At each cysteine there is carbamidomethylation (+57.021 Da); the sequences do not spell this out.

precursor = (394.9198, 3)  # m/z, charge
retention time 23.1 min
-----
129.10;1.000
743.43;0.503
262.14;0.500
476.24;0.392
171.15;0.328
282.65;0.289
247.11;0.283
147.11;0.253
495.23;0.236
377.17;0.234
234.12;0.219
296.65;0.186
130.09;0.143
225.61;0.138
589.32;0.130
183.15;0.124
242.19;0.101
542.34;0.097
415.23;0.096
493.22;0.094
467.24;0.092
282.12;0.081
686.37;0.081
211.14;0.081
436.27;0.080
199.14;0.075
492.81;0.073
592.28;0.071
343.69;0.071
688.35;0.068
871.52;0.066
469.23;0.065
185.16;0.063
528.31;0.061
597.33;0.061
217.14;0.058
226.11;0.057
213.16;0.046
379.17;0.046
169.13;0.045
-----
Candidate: VVLKPEELKK
How sure: 99%
Could also be: none close
Precursor error: -0.7 ppm; Backbone bonds with an ion: 5 of 9; Measured neutral mass: 1181.738 Da
Labelled peaks: 129.10 y1-H2O, 130.09 y1-NH3, 147.11 y1, 171.15 a2, 199.14 b2, 436.27 y7++, 469.23 int. PEEL, 492.81 y8++, 542.34 y9++, 597.33 int. PEELK, 743.43 y6, 871.52 y7

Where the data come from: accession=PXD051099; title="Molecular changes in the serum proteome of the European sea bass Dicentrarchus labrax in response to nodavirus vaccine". Organism: Dicentrarchus labrax. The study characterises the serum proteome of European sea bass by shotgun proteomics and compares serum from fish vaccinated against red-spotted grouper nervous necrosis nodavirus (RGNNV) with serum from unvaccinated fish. Conditions of this sample: material: blood serum. Proteins were proteolysed with trypsin. Data acquired on Orbitrap Exploris 480.